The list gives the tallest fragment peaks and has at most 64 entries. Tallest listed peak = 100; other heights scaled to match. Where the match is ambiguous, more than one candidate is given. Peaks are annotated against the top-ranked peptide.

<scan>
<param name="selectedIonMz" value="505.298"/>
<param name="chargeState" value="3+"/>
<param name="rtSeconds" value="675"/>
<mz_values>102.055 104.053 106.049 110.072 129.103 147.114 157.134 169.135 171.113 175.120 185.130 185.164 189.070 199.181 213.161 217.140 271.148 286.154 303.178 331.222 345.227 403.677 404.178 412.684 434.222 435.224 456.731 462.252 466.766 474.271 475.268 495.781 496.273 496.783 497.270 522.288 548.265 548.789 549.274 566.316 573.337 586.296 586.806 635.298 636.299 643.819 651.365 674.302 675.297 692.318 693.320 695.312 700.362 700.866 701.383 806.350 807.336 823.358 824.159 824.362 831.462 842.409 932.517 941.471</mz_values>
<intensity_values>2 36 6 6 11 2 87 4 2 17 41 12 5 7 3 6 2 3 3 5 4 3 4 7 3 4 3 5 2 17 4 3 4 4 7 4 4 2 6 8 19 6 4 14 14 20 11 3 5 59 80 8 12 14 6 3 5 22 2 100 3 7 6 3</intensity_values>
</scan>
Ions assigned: y1 +R at 175.120, y7 at 831.462, y8 +T at 932.517, y8++ at 466.766, y10++ +AQ at 566.316, y12++ +GI at 651.365, b2 +IV at 213.161, a2 at 185.164, imm E at 102.055
Possible identities:
#1 IVGIAQTEAEAKKR 0.90
Modifications: none | Chemical formula: C65H116N20O21 | Explained intensity: 8% | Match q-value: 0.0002 | Protein match: Ribonuclease Y (rny, A0A8S0WH74) | Location: 46-59 | Organism: Acididesulfobacillus acetoxydans
Likely also present: ALMGSNMQR (2+), giving b2 at 185.130, y2 at 303.178, y3 at 434.222, y4 at 548.265, y5 at 635.298, y6 at 692.318, y7 at 823.358

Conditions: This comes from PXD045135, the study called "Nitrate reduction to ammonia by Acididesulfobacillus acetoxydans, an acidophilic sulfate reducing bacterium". The sample derives from Acididesulfobacillus acetoxydans. Experimental condition: strain: DSM 29876; material: cells; medium: anoxic basal medium with glycerol and yeast extract; time: mid-exponential phase; treatment: nitrate as electron acceptor (20 mM nitrate). Protein digestion was performed with trypsin. Acquired on Orbitrap Exploris 480 with HCD.